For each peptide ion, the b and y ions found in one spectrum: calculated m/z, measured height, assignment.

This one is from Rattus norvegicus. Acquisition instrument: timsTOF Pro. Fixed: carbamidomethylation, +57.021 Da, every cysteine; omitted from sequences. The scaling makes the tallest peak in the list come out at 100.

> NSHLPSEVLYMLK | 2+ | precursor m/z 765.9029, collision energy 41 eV
260.1969,68% y2
339.1411,81% b3
452.2252,100% b4
554.3007,62% y4
636.3100,45% b6
667.3848,65% y5
765.3526,96% b7
864.4210,70% b8
1079.5806,59% y9
1140.5684,49% b10
1192.6646,22% y10
1271.6089,55% b11

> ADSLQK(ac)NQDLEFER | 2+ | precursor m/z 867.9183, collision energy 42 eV
274.1034,75% b3
304.1616,53% y2
387.1874,100% b4
451.2299,38% y3
515.2460,81% b5
580.2725,92% y4
685.3515,53% b6
693.3566,46% y5
799.3945,50% b7
808.3835,36% y6
927.4531,54% b8
936.4421,60% y7
1042.4800,43% b9
1050.4851,92% y8
1155.5641,52% b10
1220.5906,92% y9
1348.6492,20% y10
1560.7177,9% b13

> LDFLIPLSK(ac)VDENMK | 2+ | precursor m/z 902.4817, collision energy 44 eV
229.1183,17% b2
278.1533,12% y2
376.1867,92% b3
392.1962,11% y3
489.2708,99% b4
521.2388,14% y4
602.3548,76% b5
636.2657,13% y5
699.4076,13% b6
735.3342,19% y6
812.4916,21% b7
905.4397,13% y7
992.4717,23% y8
1069.6292,8% b9
1105.5558,12% y9
1202.6085,100% y10
1315.6926,2% y11
1428.7767,11% y12
1526.8101,8% b13

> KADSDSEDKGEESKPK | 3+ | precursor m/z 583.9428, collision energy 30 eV
509.2642,100% y9²⁺
581.7466,69% b11²⁺
717.3777,62% y6
718.3310,72% y13²⁺
733.2999,85% b7
753.8314,83% b14²⁺
774.3992,58% y7
775.8445,86% y14²⁺
811.3630,78% y15²⁺
848.3268,41% b8

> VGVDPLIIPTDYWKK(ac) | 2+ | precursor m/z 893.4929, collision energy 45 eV
256.1656,6% b3
317.2183,14% y2
371.1925,37% b4
468.2453,7% b5
503.2976,10% y3
581.3293,27% b6
666.3610,13% y4
694.4134,73% b7
781.3879,6% y5
807.4975,35% b8
882.4356,8% y6
904.5502,6% b9
979.4883,100% y7
1005.5979,2% b10
1092.5724,40% y8
1120.6249,5% b11
1205.6565,14% y9
1283.6882,3% b12
1318.7406,4% y10
1415.7933,8% y11
1469.7675,1% b13
1530.8203,4% y12